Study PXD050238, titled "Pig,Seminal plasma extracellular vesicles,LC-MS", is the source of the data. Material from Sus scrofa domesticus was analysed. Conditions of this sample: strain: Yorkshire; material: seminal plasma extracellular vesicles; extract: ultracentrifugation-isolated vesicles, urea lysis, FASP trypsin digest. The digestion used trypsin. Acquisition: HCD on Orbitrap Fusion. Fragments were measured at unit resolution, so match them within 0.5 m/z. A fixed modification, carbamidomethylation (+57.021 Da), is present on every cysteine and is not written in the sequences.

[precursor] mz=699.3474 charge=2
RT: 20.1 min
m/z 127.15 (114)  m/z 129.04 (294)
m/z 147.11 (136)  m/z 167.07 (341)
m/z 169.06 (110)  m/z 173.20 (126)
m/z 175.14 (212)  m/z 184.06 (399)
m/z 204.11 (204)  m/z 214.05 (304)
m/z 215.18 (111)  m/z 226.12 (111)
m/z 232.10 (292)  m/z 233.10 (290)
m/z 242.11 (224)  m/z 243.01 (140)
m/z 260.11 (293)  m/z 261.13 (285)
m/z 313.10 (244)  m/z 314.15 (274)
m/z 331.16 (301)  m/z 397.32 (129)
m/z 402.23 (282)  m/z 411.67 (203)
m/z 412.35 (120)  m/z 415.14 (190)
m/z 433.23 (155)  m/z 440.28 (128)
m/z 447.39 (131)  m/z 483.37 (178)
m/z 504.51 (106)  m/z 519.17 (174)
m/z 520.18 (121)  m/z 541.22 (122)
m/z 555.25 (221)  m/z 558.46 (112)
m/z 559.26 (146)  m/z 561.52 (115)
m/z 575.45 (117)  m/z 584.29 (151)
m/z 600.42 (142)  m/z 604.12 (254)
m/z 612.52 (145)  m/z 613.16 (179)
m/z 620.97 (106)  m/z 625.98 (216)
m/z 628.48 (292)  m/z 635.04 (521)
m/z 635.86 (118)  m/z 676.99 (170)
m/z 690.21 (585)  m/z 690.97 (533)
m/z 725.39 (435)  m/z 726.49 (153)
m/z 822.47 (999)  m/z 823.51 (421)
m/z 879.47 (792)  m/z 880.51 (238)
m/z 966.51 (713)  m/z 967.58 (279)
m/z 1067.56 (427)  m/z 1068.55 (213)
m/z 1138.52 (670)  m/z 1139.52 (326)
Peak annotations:
- y1 +R, 175.14
- y4 +GGL, 402.23
- y6 +PE, 628.48
- y7 +P, 725.39
- y8 +P, 822.47
- y9 +G, 879.47
- y9²⁺, 440.28
- y10 +S, 966.51
- y11 +T, 1067.56
- y12 +A, 1138.52
- b2 +QM, 260.11
- b3 +A, 331.16
- b5 +TS, 519.17
- b2-H2O, 242.11
- b3-H2O, 313.10
- b3-NH3, 314.15
- b4-NH3, 415.14
- b6-NH3, 559.26
- a2, 232.10
- prec-H2O²⁺, 690.21
- y7 iso1, 726.49
- y8 iso1, 823.51
- y9 iso1, 880.51
- y10 iso1, 967.58
- y11 iso1, 1068.55
- y12 iso1, 1139.52
Candidate: QMATSGPPPEGGLR 0.98
PTMs: none; Calculated mass: 1396.6769 Da; Precursor error: +2.4 ppm; Bond coverage: 9 of 13; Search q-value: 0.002; Protein's organism: Sus scrofa; Neutral mass: 1396.680 Da; Residues the ladder does not order: Q1-M2, P9-E10, G11-L13